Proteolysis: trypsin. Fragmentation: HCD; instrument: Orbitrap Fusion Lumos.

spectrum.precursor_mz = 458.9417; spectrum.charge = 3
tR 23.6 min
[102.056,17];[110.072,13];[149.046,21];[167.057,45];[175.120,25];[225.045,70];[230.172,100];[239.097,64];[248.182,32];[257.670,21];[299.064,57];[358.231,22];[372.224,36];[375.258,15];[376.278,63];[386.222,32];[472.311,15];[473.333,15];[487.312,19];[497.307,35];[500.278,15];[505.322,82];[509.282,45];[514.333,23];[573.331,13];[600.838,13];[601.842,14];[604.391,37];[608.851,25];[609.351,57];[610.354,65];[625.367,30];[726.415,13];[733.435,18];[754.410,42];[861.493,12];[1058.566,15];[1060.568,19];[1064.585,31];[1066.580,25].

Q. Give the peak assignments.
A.
| m/z | ion |
|---|---|
| 376.278 | y1 |
| 505.322 | y2 |
| 604.391 | y3 |
| 733.435 | y4 |
| 861.493 | y5 |
| 358.231 | b1 |
| 514.333 | b2 |
| 257.670 | b2(2+) |
| 386.222 | b4(2+) |
| 500.278 | b6(2+) |
| 487.312 | y2-H2O |
| 497.307 | b2-NH3 |
| 625.367 | b3-NH3 |
| 754.410 | b4-NH3 |
| 102.056 | Imm-E |
| 230.172 | cleaved tag |

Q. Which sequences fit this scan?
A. (tmt)-QRQEVEK(tmt) (almost certain, 99%)

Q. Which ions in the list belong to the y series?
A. y1, y2, y3, y4 and y5.